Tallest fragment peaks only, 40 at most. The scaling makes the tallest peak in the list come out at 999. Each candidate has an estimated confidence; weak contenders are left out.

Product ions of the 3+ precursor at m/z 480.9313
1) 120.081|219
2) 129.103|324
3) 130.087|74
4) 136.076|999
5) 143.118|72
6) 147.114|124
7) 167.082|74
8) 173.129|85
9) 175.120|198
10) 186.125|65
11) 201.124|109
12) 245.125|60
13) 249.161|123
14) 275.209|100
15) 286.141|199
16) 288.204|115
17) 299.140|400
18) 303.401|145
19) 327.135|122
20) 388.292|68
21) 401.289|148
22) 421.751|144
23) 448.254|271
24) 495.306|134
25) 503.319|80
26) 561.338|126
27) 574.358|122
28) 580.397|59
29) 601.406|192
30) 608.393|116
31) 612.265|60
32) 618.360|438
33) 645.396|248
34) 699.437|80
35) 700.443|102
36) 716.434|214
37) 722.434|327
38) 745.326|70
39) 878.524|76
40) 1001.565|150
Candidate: YYIGDLAAADIKK 99%
Matched intensity: 48%
Observed mass: 1439.772 Da
Order not fixed by the main ion series: G4-D5
Peak assignments:
129.10,y1-H2O
130.09,y1-NH3
136.08,Y immonium
147.11,y1
275.21,y2
286.14,internal IGD
299.14,a2
327.14,b2
388.29,y3
503.32,y4
574.36,y5
612.27,b5
645.40,y6
716.43,y7
1001.57,y10

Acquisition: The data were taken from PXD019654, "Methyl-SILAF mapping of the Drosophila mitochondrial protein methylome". Sample from Drosophila melanogaster. The protein sample was treated with trypsin for digestion. The experiment used HCD for fragmentation.